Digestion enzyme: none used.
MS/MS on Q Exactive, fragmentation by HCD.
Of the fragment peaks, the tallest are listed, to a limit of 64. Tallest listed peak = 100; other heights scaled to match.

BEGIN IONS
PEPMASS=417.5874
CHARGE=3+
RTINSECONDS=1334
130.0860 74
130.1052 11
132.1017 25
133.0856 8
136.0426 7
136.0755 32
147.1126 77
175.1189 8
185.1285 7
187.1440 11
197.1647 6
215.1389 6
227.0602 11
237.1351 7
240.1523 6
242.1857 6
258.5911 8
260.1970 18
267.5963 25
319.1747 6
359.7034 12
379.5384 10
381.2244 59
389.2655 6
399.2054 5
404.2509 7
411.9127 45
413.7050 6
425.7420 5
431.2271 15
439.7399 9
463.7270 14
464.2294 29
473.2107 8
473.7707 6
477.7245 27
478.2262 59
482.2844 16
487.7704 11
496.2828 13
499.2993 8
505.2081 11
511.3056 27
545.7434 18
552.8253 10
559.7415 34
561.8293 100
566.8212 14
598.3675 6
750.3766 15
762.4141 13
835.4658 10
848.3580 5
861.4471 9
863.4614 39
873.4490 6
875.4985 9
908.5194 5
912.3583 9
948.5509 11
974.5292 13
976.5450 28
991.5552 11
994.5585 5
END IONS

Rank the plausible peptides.
KTLERSYLLK
Posterior probability: 95%

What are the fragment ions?
y1+ 147.1126 | y2+ 260.1970 | y3++ 187.1440 | y7+ 908.5194 | y8++ 511.3056 | y9++ 561.8293 | b7++ 439.7399 | b8+ 991.5552 | b8++ 496.2828 | b9++ 552.8253 | y1-NH3+ 130.0860 | y2-H2O+ 242.1857 | b7-NH3+ 861.4471 | b7-NH3++ 431.2271 | b8-NH3+ 974.5292 | b8-NH3++ 487.7704 | precursor-NH3+++ 411.9127 | TL internal 215.1389 | imm Y 136.0755

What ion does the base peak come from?
Peak at m/z 561.8293, assigned y9++: the last 9 residues (TLERSYLLK), charge 2+.

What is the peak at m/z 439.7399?
The ion b7++ gives the peak at m/z 439.7399; it corresponds to the first 7 residues (KTLERSY), charge 2+.

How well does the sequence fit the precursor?
Theoretical m/z 417.5871; mass error +0.8 ppm.